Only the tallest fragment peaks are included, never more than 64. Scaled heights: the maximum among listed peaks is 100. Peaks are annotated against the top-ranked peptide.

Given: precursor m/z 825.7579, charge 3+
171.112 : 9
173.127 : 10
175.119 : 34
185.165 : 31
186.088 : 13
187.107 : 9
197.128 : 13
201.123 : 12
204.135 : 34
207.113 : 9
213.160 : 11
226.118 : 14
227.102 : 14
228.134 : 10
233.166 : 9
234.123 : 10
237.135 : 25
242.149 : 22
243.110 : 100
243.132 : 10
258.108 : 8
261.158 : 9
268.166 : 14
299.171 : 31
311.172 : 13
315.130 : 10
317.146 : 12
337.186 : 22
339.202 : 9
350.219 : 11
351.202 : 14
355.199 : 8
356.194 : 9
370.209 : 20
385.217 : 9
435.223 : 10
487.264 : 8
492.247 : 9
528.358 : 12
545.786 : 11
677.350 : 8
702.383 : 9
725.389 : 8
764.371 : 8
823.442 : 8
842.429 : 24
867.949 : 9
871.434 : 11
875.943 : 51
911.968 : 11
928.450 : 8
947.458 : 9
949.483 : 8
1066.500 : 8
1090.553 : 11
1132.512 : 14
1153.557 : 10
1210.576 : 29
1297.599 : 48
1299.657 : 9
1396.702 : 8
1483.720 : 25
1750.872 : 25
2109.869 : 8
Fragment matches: y2 +GK (204.14); y5 +SGS (435.22); y7 +LE (677.35); y8 +H[+57.0215] (871.43); y9 +G (928.45); y11 +PQ (1153.56); y12 +G (1210.58); y13 +S (1297.60); y14 +V (1396.70); y15 +S (1483.72); y18 +PGL (1750.87); y18++ (875.94); b3 +GGQ (243.11); b4 +I (356.19); b8 (725.39); y2-NH3 (187.11); internal-APG (226.12); internal-PGL (268.17); internal-GQI (299.17); internal-APGL (339.20); internal-PGLS (355.20); internal-GLQA (370.21)
Leading candidate: GGQIGLQAPGLSVSGPQGH[+57.0215]LESGSGK (0.70)

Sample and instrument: Species of origin: Homo sapiens. The digesting enzyme was trypsin. How were the spectra acquired? On Q Exactive, using HCD.